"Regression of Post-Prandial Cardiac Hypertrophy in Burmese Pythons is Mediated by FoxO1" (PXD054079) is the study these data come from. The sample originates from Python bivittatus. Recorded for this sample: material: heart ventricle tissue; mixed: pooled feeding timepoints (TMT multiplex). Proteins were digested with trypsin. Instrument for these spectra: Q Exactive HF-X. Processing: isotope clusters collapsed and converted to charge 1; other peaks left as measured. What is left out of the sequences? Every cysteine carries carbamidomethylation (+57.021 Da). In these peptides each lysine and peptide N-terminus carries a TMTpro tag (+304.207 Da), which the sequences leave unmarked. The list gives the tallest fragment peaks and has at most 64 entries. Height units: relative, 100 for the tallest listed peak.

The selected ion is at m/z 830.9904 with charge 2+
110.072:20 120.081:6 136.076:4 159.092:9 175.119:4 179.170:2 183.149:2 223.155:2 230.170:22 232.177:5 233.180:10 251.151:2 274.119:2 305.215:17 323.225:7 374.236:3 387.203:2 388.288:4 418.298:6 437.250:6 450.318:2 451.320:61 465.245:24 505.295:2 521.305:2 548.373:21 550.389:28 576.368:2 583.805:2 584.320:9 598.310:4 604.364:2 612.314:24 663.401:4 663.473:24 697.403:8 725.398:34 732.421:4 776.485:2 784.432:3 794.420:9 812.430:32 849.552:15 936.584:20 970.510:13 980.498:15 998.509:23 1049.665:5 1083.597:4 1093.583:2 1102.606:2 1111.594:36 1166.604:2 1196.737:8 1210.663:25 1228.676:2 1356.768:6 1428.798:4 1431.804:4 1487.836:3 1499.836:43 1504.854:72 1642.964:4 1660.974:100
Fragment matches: 451.320 = y1 +K | 550.389 = y2 +V | 663.473 = y3 +L | 849.552 = y4 +W | 936.584 = y5 +S | 1049.665 = y6 +L | 1196.737 = y7 +F | 465.245 = b1 +C | 612.314 = b2 +F | 725.398 = b3 +L | 812.430 = b4 +S | 998.509 = b5 +W | 1111.594 = b6 +L | 1210.663 = b7 +V | 794.420 = b4-H2O | 980.498 = b5-H2O | 1093.583 = b6-H2O | 437.250 = a1 | 584.320 = a2 | 697.403 = a3 | 784.432 = a4 | 970.510 = a5 | 1083.597 = a6 | 1660.974 = prec | 274.119 = internal SW | 387.203 = internal LSW | 120.081 = immonium F | 159.092 = immonium W | 305.215 = tag ion
Proposed peptides:
- CFLSWLVK, probability 99%
Theoretical neutral mass: 1659.9668 Da
Mass error: -0.3 ppm
Bond coverage: 7 of 7
Residues whose order the peaks leave open: none